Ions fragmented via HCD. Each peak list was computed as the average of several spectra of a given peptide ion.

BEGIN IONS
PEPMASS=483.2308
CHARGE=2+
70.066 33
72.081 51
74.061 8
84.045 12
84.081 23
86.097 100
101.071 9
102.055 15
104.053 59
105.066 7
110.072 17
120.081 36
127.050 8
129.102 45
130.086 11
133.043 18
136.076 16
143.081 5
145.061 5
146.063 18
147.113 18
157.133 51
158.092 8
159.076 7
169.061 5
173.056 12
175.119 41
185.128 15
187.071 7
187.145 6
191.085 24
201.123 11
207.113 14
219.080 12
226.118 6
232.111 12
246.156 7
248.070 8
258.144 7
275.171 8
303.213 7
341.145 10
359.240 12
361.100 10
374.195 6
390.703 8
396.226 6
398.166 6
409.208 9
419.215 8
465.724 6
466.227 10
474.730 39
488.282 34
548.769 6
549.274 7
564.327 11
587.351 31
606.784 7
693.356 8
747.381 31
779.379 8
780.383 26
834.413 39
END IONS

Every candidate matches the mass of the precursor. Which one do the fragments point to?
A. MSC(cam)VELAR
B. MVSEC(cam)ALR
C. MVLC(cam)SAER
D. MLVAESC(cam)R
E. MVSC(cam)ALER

A, sequence MSC(cam)VELAR. b and y ions matched to peaks: 9 for A, 3 for B, 2 for C, 2 for D and 3 for E.

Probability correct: 99%
Matched peaks: y1 +R 175.119, y2 +A 246.156, y3 +L 359.240, y4 +E 488.282, y5 +V 587.351, y6 +C(cam) 747.381, y6²⁺ 374.195, y7 +S 834.413, b2 +MS 219.080, y1-NH3 158.092, b3-H2O 361.100, a2 191.085, int(LA-CO) 157.133, int(LA) 185.128, int(SC(cam)) 248.070, Imm-V 72.081, Imm-E-H2O 84.045, Imm-L/I 86.097, Imm-E 102.055, Imm-M 104.053, Imm-C(cam) 133.043